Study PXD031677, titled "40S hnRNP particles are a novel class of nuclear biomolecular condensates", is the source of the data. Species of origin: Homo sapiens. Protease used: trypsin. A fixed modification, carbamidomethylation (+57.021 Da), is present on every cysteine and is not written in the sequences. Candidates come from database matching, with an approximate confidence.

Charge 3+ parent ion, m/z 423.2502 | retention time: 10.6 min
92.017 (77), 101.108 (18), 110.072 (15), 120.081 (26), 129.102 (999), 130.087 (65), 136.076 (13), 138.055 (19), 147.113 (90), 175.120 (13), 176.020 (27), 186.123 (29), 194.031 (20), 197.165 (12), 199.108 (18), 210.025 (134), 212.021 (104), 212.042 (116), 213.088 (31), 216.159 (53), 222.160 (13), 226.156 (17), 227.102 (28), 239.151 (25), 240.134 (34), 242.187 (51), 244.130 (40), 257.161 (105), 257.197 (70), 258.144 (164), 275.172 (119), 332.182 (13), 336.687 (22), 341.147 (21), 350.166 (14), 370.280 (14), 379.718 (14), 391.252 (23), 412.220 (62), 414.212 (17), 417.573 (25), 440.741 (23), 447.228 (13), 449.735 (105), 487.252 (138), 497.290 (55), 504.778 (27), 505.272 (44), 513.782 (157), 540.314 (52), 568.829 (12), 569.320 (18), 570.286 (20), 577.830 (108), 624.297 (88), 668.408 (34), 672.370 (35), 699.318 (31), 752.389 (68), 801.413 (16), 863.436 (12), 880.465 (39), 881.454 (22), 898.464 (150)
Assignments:
y1 147.113
y2 275.172
y4 487.252
y4 2+ 244.130
y6 672.370
y6 2+ 336.687
y7 801.413
y8 898.464
y8 2+ 449.735
y9 2+ 513.782
y10 2+ 577.830
b2 242.187
b3 370.280
b7 2+ 391.252
b9 2+ 497.290
y1-H2O 129.102
y1-NH3 130.087
y2-H2O 257.161
y2-NH3 258.144
y9-H2O 2+ 504.778
y9-NH3 2+ 505.272
y10-H2O 2+ 568.829
y10-NH3 2+ 569.320
precursor-NH3 3+ 417.573
int(PDQ) 341.147
int(KPEG) 412.220
int(PEGKPD) 624.297
imm K 101.108
Top candidate: IKKPEGKPDQK, firm
Modified residues: none
Formula: C56H98N16O17
Calculated monoisotopic mass: 1266.7296 Da
Error: -0.6 ppm
Explained intensity: 69%
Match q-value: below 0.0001
Species: Homo sapiens
Precursor neutral mass: 1266.729 Da